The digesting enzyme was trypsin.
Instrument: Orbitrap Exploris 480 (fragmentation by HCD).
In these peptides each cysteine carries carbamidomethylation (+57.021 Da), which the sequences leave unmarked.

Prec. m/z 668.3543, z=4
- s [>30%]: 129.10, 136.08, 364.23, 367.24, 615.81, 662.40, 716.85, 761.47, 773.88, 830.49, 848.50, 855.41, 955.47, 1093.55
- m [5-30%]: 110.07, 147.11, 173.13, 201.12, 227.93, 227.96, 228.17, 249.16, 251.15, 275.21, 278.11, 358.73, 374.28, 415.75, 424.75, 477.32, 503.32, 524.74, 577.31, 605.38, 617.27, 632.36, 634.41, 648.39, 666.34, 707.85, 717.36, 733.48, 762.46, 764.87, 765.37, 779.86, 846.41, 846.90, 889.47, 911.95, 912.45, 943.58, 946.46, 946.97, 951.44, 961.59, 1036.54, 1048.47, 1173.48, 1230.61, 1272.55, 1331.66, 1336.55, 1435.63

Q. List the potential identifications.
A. LLHIQGVSLYNTTHGFQEEEVKK
ID confidence: confident

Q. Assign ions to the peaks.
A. 110.07 = immonium H | 129.10 = y1-H2O | 136.08 = immonium Y | 147.11 = y1 | 173.13 = int(SL-CO) | 201.12 = int(SL) | 228.17 = int(VK) | 251.15 = int(LH) | 275.21 = y2 | 278.11 = int(YN) | 364.23 = b3 | 374.28 = y3 | 415.75 = b8-H2O++ | 424.75 = b8++ | 477.32 = b4 | 503.32 = y4 | 605.38 = b5 | 615.81 = y10++ | 632.36 = y5 | 634.41 = a6 | 662.40 = b6 | 666.34 = y11++ | 707.85 = y12-H2O++ | 716.85 = y12++ | 761.47 = b7 | 764.87 = y13-H2O++ | 765.37 = y13-NH3++ | 773.88 = y13++ | 830.49 = b8-H2O | 846.41 = y14-H2O++ | 846.90 = y14-NH3++ | 848.50 = b8 | 855.41 = y14++ | 889.47 = y7 | 911.95 = y15++ | 912.45 = y15++ iso1 | 943.58 = b9-H2O | 946.46 = y16-H2O++ | 946.97 = y16-NH3++ | 955.47 = y16++ | 961.59 = b9 | 1036.54 = y8 | 1093.55 = y9 | 1230.61 = y10 | 1331.66 = y11

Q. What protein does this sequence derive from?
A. Ethylmalonyl-CoA decarboxylase (GW7_05231, G5C4S3, Heterocephalus glaber), residues 22 to 44 (not unique: other genes encoding it, 1).

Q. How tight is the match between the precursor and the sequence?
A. By calculation the m/z is 668.3526, which means an error of +2.5 ppm.

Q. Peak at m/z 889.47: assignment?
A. For m/z 889.47, the assignment is y7: the last 7 residues (QEEEVKK), charge 1+.